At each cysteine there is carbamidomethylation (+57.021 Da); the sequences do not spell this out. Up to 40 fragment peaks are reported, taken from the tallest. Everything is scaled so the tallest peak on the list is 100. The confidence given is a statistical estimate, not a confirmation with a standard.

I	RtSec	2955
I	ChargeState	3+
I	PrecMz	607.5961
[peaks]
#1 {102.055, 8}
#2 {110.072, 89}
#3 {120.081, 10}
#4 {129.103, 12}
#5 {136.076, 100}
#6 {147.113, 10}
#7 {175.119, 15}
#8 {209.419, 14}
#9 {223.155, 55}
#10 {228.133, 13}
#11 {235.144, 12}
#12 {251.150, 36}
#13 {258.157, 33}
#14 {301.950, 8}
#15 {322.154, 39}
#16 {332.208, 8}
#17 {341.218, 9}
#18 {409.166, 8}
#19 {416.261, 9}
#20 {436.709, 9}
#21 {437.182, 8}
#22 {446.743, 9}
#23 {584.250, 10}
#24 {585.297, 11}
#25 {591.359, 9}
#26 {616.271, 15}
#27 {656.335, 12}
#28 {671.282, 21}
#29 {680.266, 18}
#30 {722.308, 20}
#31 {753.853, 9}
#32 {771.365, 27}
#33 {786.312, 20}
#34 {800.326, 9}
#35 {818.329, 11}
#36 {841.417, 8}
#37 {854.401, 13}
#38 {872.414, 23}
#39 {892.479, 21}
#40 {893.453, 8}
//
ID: VREEAADTYDSFDM[Oxidation]R (99%)
Mods: oxidation on M14 | Formula: C75H113N21O30S | Share of listed intensity explained: 49% | Bonds covered: 10 of 14 | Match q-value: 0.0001 | Observed mass: 1819.766 Da
Peak identities: {"y1 +R": 175.119, "y2 +M[Oxidation]": 322.154, "y3 +D": 437.182, "y4 +F": 584.250, "y5 +S": 671.282, "y6 +D": 786.312, "b5": 585.297, "b6 +A": 656.335, "b7 +D": 771.365, "b8 +T": 872.414, "b8²⁺": 436.709, "y2-CH4SO": 258.157, "y6-CH4SO": 722.308, "b2-NH3²⁺": 120.081, "b8-H2O": 854.401, "imm E": 102.055, "imm Y": 136.076}

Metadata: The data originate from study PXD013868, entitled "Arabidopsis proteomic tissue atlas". Sample origin: Arabidopsis thaliana. enzyme=trypsin. Mass spectrometer: Q Exactive HF. Fragmentation method: HCD.